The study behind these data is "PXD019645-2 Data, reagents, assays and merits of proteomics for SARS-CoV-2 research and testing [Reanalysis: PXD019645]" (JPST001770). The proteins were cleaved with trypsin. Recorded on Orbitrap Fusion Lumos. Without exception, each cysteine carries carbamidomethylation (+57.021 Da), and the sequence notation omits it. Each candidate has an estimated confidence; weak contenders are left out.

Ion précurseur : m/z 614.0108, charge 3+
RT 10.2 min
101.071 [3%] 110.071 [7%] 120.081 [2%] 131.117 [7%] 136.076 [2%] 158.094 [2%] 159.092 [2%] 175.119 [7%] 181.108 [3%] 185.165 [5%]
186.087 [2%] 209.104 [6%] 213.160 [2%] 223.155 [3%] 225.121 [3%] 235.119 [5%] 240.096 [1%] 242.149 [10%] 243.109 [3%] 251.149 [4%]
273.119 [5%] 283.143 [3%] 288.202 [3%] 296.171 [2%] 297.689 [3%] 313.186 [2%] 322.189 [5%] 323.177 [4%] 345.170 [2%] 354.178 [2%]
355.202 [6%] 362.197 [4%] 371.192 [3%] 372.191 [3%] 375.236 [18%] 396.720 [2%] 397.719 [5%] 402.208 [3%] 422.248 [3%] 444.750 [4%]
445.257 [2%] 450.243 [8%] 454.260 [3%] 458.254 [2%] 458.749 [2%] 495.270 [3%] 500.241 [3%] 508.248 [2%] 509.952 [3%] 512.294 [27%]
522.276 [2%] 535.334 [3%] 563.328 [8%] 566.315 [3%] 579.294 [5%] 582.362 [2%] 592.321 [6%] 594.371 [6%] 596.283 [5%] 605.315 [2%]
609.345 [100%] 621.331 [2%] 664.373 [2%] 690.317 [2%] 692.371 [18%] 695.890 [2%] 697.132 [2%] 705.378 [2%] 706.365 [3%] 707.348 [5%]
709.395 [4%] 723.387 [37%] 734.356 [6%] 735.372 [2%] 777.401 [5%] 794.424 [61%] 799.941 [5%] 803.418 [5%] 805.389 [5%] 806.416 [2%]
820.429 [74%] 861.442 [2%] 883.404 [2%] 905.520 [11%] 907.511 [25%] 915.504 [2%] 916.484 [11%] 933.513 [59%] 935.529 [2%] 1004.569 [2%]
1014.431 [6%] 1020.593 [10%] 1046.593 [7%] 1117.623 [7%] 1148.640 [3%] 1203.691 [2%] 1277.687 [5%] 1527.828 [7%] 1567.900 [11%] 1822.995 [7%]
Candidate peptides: {"LQAHLEQLLANPHSLR": "99%"}
PTMs: none
Formula: C81H134N26O23
Precursor error: -0.5 ppm
Intensity explained: 81%
Residues the ladder does not order: L1-Q2
Fragment assignments: y5 609.345; b7 820.429; y7 794.424; b8 933.513; y6 723.387; y4 512.294; y8 907.511; y3 375.236; b6 692.371; a8 905.520; b8-NH3 916.484; b2 242.149; y9 1020.593; b4 450.243; b5 563.328; b9 1046.593; y13 1527.828; y1 175.119; imm. H 110.071; b10 1117.623; internal AH 209.104; y5-NH3 592.321; y11 1277.687; internal PH 235.119; y7-NH3 777.401; internal AHL 322.189; y14²⁺ 799.941; y7²⁺ 397.719; y6²⁺ 362.197; internal HL 251.149; imm. Q 101.071; y6-NH3 706.365; y13³⁺ 509.952; y10 1148.640; a4 422.248; y8²⁺ 454.260; a5 535.334; b2-NH3 225.121; b7-NH3²⁺ 402.208; internal AH-CO 181.108; internal HL-CO 223.155; y2 288.202; y10-NH3²⁺ 566.315; y4-NH3 495.270; internal LEQ 371.192; b3 313.186; b8-H2O 915.504; internal AN 186.087; y5-H2O²⁺ 296.171; internal HLEQ 508.248; y6-H2O 705.378; a6 664.373; b8-H2O²⁺ 458.254; b8-NH3²⁺ 458.749; y8-H2O²⁺ 445.257; y12²⁺ 695.890; y1-NH3 158.094